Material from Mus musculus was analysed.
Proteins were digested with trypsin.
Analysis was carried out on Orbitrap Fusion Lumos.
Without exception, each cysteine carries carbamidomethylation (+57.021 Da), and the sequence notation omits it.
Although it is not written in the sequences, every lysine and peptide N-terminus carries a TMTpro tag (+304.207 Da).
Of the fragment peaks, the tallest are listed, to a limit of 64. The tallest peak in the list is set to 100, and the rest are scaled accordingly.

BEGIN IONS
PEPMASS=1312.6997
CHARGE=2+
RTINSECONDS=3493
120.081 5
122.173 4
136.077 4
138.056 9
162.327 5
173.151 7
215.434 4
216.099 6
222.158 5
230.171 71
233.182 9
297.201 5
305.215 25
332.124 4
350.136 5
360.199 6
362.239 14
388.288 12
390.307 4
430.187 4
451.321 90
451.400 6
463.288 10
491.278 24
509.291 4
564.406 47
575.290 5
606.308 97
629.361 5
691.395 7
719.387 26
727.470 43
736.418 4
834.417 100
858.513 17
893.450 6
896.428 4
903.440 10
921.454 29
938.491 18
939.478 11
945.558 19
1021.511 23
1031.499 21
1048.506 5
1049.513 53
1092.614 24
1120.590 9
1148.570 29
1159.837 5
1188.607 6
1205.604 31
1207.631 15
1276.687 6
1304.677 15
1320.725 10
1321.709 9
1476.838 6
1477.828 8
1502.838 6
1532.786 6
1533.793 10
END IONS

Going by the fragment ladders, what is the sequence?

The precursor is at m/z 1312.6997, its charge is 2+, and its neutral mass is 2623.385 Da.

The y series goes from the C-terminus, and its starting value is water plus a proton (19.018):
y1 451.321: +432.303 = K(+304.21)
y2 564.406: +113.085 = L/I
y3 727.470: +163.064 = Y
y4 858.513: +131.043 = M
y6 1092.614: +234.101 = possibly A + Y, or F + S, or H + P (order not shown)
y7 1207.631: +115.017 = D
y8 1320.725: +113.094 = L/I
MH+ - last y ion: 1303.67 = an open gap

b series, N-terminal end first, starting from the mass of a proton (1.007):
b1 362.239: +361.232 = G with the terminal +304.21
b2 491.278: +129.039 = E
b3 606.308: +115.030 = D
b4 719.387: +113.079 = L/I
b5 834.417: +115.030 = D
b6 921.454: +87.037 = S
b7 1049.513: +128.059 = Q
b8 1148.570: +99.057 = V
b9 1205.604: +57.034 = G
b10 1304.677: +99.073 = V
b12 1532.786: +228.109 = possibly D + L/I, or E + V, or M + P (order not shown)

Result: GEDLDSQVGVLD[234.101]MYLK, incomplete where a mass is shown. Each L may be isoleucine.

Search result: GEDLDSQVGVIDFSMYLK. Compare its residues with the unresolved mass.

- FS: calculated 234.100, observed 234.101
Calculated mass 2623.370 Da; observed 2623.385 Da.

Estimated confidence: confident
Fragment ions: b_5+ = 834.417 | b_3+ = 606.308 | y_1+ = 451.321 | b_7+ = 1049.513 | y_2+ = 564.406 | y_3+ = 727.470 | b_9+ = 1205.604 | b_8+ = 1148.570 | b_6+ = 921.454 | b_4+ = 719.387 | tag ion = 305.215 | y_6+ = 1092.614 | b_2+ = 491.278 | a_7+ = 1021.511 | b_7-H2O+ = 1031.499 | y_4+ = 858.513 | y_7+ = 1207.631 | b_10+ = 1304.677 | b_1+ = 362.239 | y_8+ = 1320.725 | b_12+ iso1 = 1533.793 | a_2+ = 463.288 | b_6-H2O+ = 903.440 | a_8+ = 1120.590 | a_4+ = 691.395 | b_12+ = 1532.786 | SQ internal = 216.099 | imm(F) = 120.081 | DFS internal = 350.136 | DFS-H2O internal = 332.124 | imm(Y) = 136.077